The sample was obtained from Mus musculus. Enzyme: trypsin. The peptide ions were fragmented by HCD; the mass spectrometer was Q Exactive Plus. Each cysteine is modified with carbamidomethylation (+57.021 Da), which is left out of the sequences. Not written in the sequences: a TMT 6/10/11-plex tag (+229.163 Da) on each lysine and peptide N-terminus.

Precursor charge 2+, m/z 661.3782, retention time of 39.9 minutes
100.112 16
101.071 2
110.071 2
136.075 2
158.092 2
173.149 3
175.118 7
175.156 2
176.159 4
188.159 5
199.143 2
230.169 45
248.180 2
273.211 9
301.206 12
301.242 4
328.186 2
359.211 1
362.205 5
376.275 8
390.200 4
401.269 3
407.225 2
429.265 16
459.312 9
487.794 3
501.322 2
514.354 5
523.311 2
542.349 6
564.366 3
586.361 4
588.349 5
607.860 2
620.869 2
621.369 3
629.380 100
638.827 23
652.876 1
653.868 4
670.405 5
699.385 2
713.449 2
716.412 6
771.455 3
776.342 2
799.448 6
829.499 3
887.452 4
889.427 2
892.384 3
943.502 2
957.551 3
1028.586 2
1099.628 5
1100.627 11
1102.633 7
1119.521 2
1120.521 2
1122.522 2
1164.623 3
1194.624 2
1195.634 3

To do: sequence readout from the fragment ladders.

For the precursor at m/z 661.3782 in charge state 2+, the neutral mass is 1320.742 Da.

The b-ion series, read from the N-terminus, with a start of 1.007 (one proton):
b1 301.206: +300.199 = A with the terminal +229.16
b2 429.265: +128.059 = Q
b3 542.349: +113.084 = L/I
b4 670.405: +128.056 = Q
b5 799.448: +129.043 = E
From: last b ion; to: whole peptide (MH+ - H2O); difference: 504.29 = a gap (could be K(+229.16) + M(+15.99), in either order)

The steps fix AQLQE(504.29 Da), where a mass stands for residues that they leave open. Mass does not tell L from I, so L stands for either.

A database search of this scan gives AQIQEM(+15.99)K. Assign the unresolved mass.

M(+15.99)K(+229.16) weighs 504.293, for the gap of 504.29.
Its calculated mass is 1320.748 Da, and the precursor gives 1320.742.

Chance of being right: 98%
Interpreted peaks: 629.380: parent-CH4SO^2 | 230.169: whole tag | 429.265: b_2 | 301.206: b_1 | 459.312: y_2-CH4SO | 273.211: a_1 | 376.275: y_1 | 542.349: b_3 | 799.448: b_5 | 716.412: y_4-CH4SO | 514.354: a_3 | 670.405: b_4 | 588.349: y_3-CH4SO | 771.455: a_5 | 829.499: y_5-CH4SO | 957.551: y_6-CH4SO | 401.269: a_2 | 101.071: Q immonium | 523.311: y_2